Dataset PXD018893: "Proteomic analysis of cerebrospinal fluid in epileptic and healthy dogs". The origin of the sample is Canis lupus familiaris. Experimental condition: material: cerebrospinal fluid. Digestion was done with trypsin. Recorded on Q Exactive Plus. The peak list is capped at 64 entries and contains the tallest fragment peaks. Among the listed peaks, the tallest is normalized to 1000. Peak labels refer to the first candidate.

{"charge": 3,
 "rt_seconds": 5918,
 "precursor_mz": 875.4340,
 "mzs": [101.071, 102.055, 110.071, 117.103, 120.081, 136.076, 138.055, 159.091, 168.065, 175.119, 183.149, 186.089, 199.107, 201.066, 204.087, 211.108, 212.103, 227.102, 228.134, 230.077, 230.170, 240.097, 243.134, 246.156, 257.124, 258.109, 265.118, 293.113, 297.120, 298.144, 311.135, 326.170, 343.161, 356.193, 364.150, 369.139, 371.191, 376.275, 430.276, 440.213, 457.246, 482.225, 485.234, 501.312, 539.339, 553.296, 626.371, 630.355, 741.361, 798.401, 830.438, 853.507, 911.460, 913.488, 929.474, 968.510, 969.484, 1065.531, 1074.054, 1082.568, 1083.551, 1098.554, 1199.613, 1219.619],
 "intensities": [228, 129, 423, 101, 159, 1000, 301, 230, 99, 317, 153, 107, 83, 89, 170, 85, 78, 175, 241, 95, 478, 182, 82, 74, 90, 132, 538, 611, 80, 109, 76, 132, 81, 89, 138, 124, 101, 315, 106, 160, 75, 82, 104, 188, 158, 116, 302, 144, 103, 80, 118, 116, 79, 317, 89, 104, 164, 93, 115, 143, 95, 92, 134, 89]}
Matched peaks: [(102.06, "imm(E)"), (110.07, "imm(H)"), (120.08, "imm(F)"), (136.08, "imm(Y)"), (186.09, "internal AN"), (212.10, "internal NP"), (228.13, "internal NI"), (230.08, "internal DN"), (230.17, "tag ion"), (265.12, "a2"), (293.11, "b2"), (326.17, "internal PLD"), (343.16, "internal LDN"), (364.15, "b3"), (376.28, "y1"), (440.21, "internal NPLD"), (539.34, "y2"), (553.30, "internal PLDNI"), (626.37, "y3"), (741.36, "y10 2+"), (853.51, "y5"), (911.46, "y13 2+"), (1065.53, "y7-NH3"), (1074.05, "y16 2+"), (1082.57, "y7"), (1219.62, "y8")]
Best hit: YEANPLDNIIFDHNDNISYK[TMT6plex], probability 0.99
Elemental formula: C115[13C]4H175N28[15N]O38; Calculated monoisotopic mass: 2623.2757 Da; Precursor error: +1.7 ppm; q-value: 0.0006; Protein match: Complement factor H (CFH, A0A8C0S2A6); Order not shown by the fragments: Y1-E2, P5-D7, N8-I10, F11-D12, N14-D15, N16-I17